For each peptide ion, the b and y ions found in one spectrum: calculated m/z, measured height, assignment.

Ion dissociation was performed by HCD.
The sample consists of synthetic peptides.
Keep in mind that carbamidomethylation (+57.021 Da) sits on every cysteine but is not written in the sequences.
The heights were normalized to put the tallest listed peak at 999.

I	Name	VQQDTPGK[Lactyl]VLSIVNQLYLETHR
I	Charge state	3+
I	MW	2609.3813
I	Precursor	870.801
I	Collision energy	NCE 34
175.119 768 (y1)
228.134 902 (b2)
312.178 138 (y2)
356.193 181 (b3)
413.226 277 (y3)
463.733 70 (b8 2+)
542.268 265 (y4)
572.267 112 (b5)
655.352 328 (y5)
818.416 999 (y6)
926.458 158 (b8)
931.500 373 (y7)
1020.068 187 (y17 2+)
1025.526 111 (b9)
1059.558 379 (y8)
1173.601 678 (y9)
1272.670 750 (y10)
1385.754 189 (y11)
1472.786 652 (y12)
1585.870 443 (y13)
1684.938 194 (y14)

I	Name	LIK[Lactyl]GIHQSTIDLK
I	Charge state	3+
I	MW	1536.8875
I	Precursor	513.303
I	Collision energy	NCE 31
147.113 572 (y1)
227.175 253 (b2)
260.197 915 (y2)
295.181 1 (y5 2+)
367.732 9 (b6 2+)
375.224 137 (y3)
427.292 81 (b3)
431.761 7 (b7 2+)
471.256 128 (y8 2+)
475.277 15 (b8 2+)
484.313 56 (b4)
488.308 37 (y4)
525.801 6 (b9 2+)
527.798 55 (y9 2+)
556.309 209 (y10 2+)
589.356 54 (y5)
597.397 21 (b5)
639.856 16 (b11 2+)
656.367 999 (y11 2+)
676.388 113 (y6)
712.909 191 (y12 2+)
734.456 33 (b6)
804.446 96 (y7)
862.515 10 (b7)
941.505 140 (y8)
949.547 6 (b8)
1050.594 23 (b9)
1111.611 53 (y10)
1163.678 2 (b10)
1278.705 32 (b11)

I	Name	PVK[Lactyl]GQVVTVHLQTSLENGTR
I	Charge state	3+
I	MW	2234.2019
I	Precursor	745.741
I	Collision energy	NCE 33
175.119 257 (y1)
197.128 466 (b2)
333.188 60 (y3)
390.734 55 (b7 2+)
397.245 580 (b3)
441.258 102 (b8 2+)
447.231 238 (y4)
454.266 63 (b4)
559.322 303 (b10 2+)
576.274 105 (y5)
582.325 169 (b5)
615.864 63 (b11 2+)
628.323 477 (y11 2+)
677.857 53 (y12 2+)
679.893 47 (b12 2+)
681.393 167 (b6)
689.358 118 (y6)
728.381 139 (y13 2+)
776.390 279 (y7)
777.915 297 (y14 2+)
780.461 92 (b7)
827.450 140 (y15 2+)
877.437 584 (y8)
881.509 86 (b8)
891.479 131 (y16 2+)
919.990 731 (y17 2+)
980.578 162 (b9)
1005.496 910 (y9)
1020.048 592 (y18 2+)
1069.582 121 (y19 2+)
1118.580 999 (y10)
1255.639 814 (y11)
1354.707 267 (y12)
1455.755 423 (y13)
1554.823 149 (y14)

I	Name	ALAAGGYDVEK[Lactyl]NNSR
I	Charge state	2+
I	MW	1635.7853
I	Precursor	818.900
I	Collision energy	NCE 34
175.119 116 (y1)
185.128 654 (b2)
256.166 573 (b3)
262.151 71 (y2)
327.203 42 (b4)
376.194 81 (y3)
384.224 20 (b5)
441.246 34 (b6)
459.736 17 (y7 2+)
490.237 230 (y4)
517.249 15 (y8 2+)
598.781 14 (y9 2+)
604.309 18 (b7)
690.353 377 (y5)
719.336 11 (b8)
819.396 699 (y6)
918.464 504 (y7)
947.447 7 (b10)
1033.491 691 (y8)
1196.554 283 (y9)
1253.576 404 (y10)
1310.597 999 (y11)
1381.634 429 (y12)
1452.671 254 (y13)

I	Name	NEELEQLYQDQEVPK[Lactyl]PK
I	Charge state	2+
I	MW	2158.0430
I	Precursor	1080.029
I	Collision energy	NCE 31
147.113 76 (y1)
244.093 647 (b2)
244.166 747 (y2)
373.135 557 (b3)
444.282 50 (y3)
486.219 171 (b4)
541.334 999 (y4)
615.262 156 (b5)
640.403 134 (y5)
743.321 65 (b6)
769.445 53 (y6)
772.901 31 (y12 2+)
837.423 25 (y13 2+)
856.405 124 (b7)
897.504 131 (y7)
958.450 9 (b15 2+)
1012.531 146 (y8)
1140.589 192 (y9)
1303.653 189 (y10)
1390.612 22 (b11)
1416.737 54 (y11)
1544.796 17 (y12)
1673.838 25 (y13)

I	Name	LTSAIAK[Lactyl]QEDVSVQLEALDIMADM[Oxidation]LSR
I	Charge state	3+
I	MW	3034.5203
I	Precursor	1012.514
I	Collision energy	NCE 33
175.119 666 (y1)
215.139 497 (b2)
262.151 233 (y2)
373.208 273 (b4)
375.235 192 (y3)
420.191 178 (y7 2+)
637.297 354 (y5)
707.875 154 (b13 2+)
708.334 647 (y6)
757.445 172 (b7)
839.375 745 (y7)
952.459 407 (y8)
1067.486 662 (y9)
1129.573 340 (b10)
1180.570 398 (y10)
1228.642 270 (b11)
1251.607 285 (y11)
1257.636 999 (b23 2+)
1380.650 410 (y12)

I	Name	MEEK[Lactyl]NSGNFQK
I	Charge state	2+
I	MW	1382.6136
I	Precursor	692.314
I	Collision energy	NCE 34
147.113 400 (y1)
261.090 871 (b2)
275.171 234 (y2)
390.133 250 (b3)
422.240 300 (y3)
497.751 63 (y8 2+)
536.283 118 (y4)
590.249 91 (b4)
593.304 452 (y5)
680.336 623 (y6)
794.379 999 (y7)
994.495 528 (y8)
1123.538 573 (y9)
1252.580 165 (y10)

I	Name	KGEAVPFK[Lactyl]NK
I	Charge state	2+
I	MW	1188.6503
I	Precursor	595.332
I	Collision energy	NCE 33
147.113 130 (y1)
186.124 59 (b2)
261.156 144 (y2)
315.166 187 (b3)
386.203 98 (b4)
461.272 149 (y3)
485.272 361 (b5)
531.285 13 (y9 2+)
582.325 16 (b6)
608.340 61 (y4)
705.393 999 (y5)
729.393 63 (b7)
804.461 103 (y6)
875.499 81 (y7)
929.509 87 (b8)
1004.541 54 (y8)
1043.552 35 (b9)
1061.563 234 (y9)

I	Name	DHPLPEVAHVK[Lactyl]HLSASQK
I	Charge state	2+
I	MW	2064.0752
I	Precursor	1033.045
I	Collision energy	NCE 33
253.093 999 (b2)
350.146 308 (b3)
362.203 94 (y3)
433.241 119 (y4)
463.230 300 (b4)
520.273 202 (y5)
770.416 197 (y7)
801.934 768 (y14 2+)
907.002 600 (y16 2+)
970.532 305 (y8)
975.531 195 (y17 2+)
1277.696 226 (y11)
1602.860 726 (y14)
1812.997 160 (y16)